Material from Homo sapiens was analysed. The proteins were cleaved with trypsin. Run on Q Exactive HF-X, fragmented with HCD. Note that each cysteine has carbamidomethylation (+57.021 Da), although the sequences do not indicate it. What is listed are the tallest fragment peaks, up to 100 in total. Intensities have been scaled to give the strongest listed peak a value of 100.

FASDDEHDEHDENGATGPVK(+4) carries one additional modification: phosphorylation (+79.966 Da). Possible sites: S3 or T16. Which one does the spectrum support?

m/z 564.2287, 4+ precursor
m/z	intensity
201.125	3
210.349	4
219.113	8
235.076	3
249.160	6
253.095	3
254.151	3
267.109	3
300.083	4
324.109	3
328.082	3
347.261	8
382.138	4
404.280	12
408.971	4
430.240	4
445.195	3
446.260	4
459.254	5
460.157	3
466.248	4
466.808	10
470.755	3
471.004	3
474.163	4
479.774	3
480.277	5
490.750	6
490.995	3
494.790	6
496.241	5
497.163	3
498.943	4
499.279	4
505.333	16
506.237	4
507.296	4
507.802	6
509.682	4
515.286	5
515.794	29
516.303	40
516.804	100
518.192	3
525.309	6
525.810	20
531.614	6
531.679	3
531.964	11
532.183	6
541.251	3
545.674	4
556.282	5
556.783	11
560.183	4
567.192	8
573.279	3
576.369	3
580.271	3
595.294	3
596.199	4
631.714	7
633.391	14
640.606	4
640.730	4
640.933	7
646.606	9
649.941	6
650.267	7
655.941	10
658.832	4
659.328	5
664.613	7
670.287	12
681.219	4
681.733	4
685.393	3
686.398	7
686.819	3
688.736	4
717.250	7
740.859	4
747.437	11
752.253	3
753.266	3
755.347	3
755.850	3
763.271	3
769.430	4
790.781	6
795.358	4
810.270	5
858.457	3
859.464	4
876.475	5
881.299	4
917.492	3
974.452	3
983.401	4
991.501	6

The modification must be on S3, not on T16, to fit y5+ at 505.333, y7+ at 633.391 and y8+ at 747.437. site: S3 | peptide: FAS(ph)DDEHDEHDENGATGPVK(+4).

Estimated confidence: firm, 99%
Fragment matches: 219.113 is b2+, 347.261 is y3+, 404.280 is y4+, 505.333 is y5+, 518.192 is b5-H3PO4+, 560.183 is b14+++, 576.369 is y6+, 633.391 is y7+, 640.730 is b11-H3PO4++, 686.819 is y13++, 747.437 is y8+, 755.347 is y14++, 755.850 is y14++ M+1, 790.781 is b14-H3PO4++, 858.457 is y9-H2O+, 876.475 is y9+, 991.501 is y10+